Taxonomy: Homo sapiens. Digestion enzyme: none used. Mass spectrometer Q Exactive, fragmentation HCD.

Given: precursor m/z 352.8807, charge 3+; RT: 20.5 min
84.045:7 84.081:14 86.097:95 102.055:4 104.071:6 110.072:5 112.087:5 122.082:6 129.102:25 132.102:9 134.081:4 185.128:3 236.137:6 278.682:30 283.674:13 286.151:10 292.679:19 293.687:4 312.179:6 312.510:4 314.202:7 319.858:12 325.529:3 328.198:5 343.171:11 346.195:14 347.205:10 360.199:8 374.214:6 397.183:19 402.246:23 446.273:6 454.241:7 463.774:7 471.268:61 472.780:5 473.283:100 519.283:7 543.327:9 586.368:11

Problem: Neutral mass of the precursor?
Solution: Neutral mass: 1055.620 Da; formula: (m/z − 1.00728) × 3.

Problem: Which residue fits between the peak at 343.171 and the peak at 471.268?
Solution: gap=128.097; residue=lysine (K); residue mass=128.095

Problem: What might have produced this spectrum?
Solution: REGKIAGRAV
Probability: 99%

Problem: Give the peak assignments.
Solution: {"402.246": "y4", "473.283": "y5", "586.368": "y6", "293.687": "y6++", "286.151": "b2", "343.171": "b3", "471.268": "b4", "236.137": "b4++", "292.679": "b5++", "328.198": "b6++", "454.241": "b4-NH3", "283.674": "b5-H2O++", "347.205": "prec-NH3+++", "185.128": "internal IA", "84.045": "immonium E-H2O", "84.081": "immonium K-NH3", "86.097": "immonium L/I", "102.055": "immonium E", "112.087": "immonium R-NH3"}

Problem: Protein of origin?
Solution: RuvB-like 2 (RUVBL2, Q9Y230), residues 64 to 73.

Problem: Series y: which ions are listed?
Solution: y4, y5 and y6.